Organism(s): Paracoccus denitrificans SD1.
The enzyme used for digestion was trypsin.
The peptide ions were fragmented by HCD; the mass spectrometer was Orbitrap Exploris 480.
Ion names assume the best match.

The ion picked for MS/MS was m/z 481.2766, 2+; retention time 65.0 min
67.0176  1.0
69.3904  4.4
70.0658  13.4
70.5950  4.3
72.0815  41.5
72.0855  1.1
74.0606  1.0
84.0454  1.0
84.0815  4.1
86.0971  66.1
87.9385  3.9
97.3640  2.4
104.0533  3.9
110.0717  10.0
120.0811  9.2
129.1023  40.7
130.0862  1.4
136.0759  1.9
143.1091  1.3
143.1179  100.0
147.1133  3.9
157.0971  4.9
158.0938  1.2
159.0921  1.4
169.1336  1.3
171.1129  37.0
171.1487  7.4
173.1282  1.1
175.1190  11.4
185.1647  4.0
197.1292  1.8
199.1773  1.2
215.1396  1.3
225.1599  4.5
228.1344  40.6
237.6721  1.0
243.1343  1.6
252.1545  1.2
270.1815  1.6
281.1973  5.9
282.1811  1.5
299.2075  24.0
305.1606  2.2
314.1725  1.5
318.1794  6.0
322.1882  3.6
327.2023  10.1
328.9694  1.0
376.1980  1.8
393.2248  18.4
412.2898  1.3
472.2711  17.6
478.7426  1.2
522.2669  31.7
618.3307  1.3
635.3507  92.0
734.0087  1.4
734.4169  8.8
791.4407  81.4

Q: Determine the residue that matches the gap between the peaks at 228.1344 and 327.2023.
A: The two peaks differ by 99.0679; this matches valine (V), residue mass 99.0684.

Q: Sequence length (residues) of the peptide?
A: Number of residues: 9.

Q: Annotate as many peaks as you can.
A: 72.0815 -> V immonium | 84.0454 -> E-H2O immonium | 86.0971 -> L/I immonium | 120.0811 -> F immonium | 129.1023 -> internal GV-CO | 143.1179 -> a2 | 157.0971 -> internal GV | 158.0938 -> y1-NH3 | 171.1129 -> b2 | 175.1190 -> y1 | 215.1396 -> internal IE-CO | 228.1344 -> b3 | 243.1343 -> internal IE | 270.1815 -> internal LGV | 299.2075 -> a4 | 305.1606 -> y2-NH3 | 314.1725 -> internal IEA | 318.1794 -> y5²⁺ | 322.1882 -> y2 | 327.2023 -> b4 | 376.1980 -> y3-NH3 | 393.2248 -> y3 | 472.2711 -> prec-H2O²⁺ | 522.2669 -> y4 | 618.3307 -> y5-NH3 | 635.3507 -> y5 | 734.4169 -> y6 | 791.4407 -> y7

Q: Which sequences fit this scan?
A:
1) GLGVIEAFR (99%)

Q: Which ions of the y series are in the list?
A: y1, y2, y3, y4, y5, y6 and y7.